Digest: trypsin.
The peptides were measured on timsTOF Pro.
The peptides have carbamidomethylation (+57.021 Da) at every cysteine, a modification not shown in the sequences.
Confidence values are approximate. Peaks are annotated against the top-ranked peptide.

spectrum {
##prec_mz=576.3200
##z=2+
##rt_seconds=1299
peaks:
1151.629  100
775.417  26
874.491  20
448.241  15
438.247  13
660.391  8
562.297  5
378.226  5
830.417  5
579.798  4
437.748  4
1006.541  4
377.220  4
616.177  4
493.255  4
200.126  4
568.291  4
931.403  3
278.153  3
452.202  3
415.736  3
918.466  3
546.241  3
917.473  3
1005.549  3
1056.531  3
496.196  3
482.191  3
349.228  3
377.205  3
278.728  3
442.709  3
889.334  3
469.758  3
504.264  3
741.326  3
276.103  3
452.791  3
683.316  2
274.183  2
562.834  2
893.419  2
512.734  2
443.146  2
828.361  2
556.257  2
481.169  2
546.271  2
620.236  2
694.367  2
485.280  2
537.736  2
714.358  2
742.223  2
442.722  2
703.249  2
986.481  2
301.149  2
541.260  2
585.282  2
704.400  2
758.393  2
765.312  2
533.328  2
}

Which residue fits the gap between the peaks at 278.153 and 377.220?
The difference is 99.067, which corresponds to valine (V), residue mass 99.068.

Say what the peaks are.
[(278.153, "y2"), (377.220, "y3"), (704.400, "y6"), (469.758, "y8²⁺"), (448.241, "b4"), (660.391, "b6"), (775.417, "b7"), (874.491, "b8"), (437.748, "b8²⁺"), (758.393, "b7-NH3"), (1151.629, "parent"), (562.297, "internal PHIVD")]

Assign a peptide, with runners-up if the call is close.
* GRPHIVDVMK 99%

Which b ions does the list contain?
b4, b6, b7 and b8.

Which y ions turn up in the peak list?
y2, y3, y6 and y8.

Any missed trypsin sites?
Missed cleavages: none.

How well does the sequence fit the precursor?
Computed m/z 576.3213, giving -2.3 ppm error.